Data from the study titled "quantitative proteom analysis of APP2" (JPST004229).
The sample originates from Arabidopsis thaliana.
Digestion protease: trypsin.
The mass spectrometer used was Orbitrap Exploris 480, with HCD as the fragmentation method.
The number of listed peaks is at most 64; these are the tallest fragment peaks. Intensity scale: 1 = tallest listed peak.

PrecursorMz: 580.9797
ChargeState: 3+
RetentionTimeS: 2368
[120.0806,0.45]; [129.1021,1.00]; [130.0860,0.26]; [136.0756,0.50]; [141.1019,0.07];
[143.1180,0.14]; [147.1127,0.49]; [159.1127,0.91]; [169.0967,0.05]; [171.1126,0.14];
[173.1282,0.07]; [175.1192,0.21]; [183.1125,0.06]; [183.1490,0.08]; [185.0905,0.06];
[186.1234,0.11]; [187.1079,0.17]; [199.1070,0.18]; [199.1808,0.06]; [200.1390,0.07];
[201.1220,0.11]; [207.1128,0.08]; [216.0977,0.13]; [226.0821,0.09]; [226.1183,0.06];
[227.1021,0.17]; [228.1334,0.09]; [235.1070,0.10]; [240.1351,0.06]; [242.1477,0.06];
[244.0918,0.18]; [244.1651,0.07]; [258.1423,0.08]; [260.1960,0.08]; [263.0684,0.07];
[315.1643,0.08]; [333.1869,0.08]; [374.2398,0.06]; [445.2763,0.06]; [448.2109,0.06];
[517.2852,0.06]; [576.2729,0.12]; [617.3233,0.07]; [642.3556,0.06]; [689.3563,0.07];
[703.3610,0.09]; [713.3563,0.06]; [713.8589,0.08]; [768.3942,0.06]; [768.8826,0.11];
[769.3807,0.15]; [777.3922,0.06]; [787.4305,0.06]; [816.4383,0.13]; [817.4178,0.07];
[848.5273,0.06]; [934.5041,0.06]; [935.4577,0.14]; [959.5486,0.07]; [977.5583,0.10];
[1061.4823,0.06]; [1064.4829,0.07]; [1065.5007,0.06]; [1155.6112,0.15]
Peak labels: [(175.1192, "y1"), (216.0977, "a2"), (226.0821, "b2-H2O"), (244.0918, "b2"), (333.1869, "y3"), (448.2109, "y4"), (576.2729, "y5"), (642.3556, "y11^2"), (689.3563, "y6"), (817.4178, "y7"), (1155.6112, "y10")]
Match: NELTKPLQQLQDSAR [0.90]
PTMs: none
Chemical formula: C73H125N23O26
Error: +0.4 ppm
Explained intensity: 14%
Bonds covered: 9 of 14
Neutral mass: 1739.917 Da
Order taken from the database: N1-E2, L3-T4, P6-Q8, S13-A14